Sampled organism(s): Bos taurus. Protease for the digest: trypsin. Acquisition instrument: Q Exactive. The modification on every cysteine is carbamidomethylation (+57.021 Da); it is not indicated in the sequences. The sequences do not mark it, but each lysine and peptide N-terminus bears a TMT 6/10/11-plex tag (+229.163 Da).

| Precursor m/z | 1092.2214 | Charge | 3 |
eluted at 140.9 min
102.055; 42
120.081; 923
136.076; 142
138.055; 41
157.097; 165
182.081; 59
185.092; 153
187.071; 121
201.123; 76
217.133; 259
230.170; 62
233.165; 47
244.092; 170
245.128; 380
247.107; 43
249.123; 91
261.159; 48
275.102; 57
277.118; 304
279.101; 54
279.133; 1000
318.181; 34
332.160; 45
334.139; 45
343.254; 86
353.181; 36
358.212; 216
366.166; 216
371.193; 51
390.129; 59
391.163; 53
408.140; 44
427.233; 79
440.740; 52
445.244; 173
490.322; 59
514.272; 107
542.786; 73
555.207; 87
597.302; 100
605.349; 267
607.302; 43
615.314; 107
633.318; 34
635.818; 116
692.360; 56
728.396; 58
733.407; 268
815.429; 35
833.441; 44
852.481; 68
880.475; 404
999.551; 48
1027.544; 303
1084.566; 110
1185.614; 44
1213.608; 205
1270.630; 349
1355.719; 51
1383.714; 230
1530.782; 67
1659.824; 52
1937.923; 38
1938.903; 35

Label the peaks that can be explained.
y1 +Y = 182.081, y2 +P = 279.133, y3 +S = 366.166, b1 +L = 343.254, b2 +F = 490.322, b3 +D = 605.349, b4 +Q = 733.407, b5 +F = 880.475, b6 +F = 1027.544, b7 +G = 1084.566, b8 +E = 1213.608, b9 +G = 1270.630, b10 +L = 1383.714, b11 +F = 1530.782, b12 +E = 1659.824, b14 +YD = 1937.923, a5 = 852.481, a6 = 999.551, a8 = 1185.614, a10 = 1355.719, internal SP-28 = 157.097, internal SP = 185.092, internal GE = 187.071, internal LS = 201.123, internal PF-28 = 217.133, internal LF-28 = 233.165, internal DQ = 244.092, internal PF = 245.128, internal FE-28 = 249.123, internal LF = 261.159, internal FE = 277.118, internal GLF = 318.181, internal FGE = 334.139, internal LPF = 358.212, internal EYD-18 = 390.129, internal FDQ = 391.163, internal EYD = 408.140, internal PFLS = 445.244, internal FEYD = 555.207, immonium E = 102.055, immonium F = 120.081, immonium Y = 136.076, tag ion = 230.170

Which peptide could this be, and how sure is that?
LFDQFFGEGLFEYDLLPFLSSTISPY
Certainty: 0.99

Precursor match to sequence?
Calc. m/z 1092.2194, error +1.8 ppm.

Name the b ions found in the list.
b1, b2, b3, b4, b5, b6, b7, b8, b9, b10, b11, b12 and b14.

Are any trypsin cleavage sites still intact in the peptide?
It has none.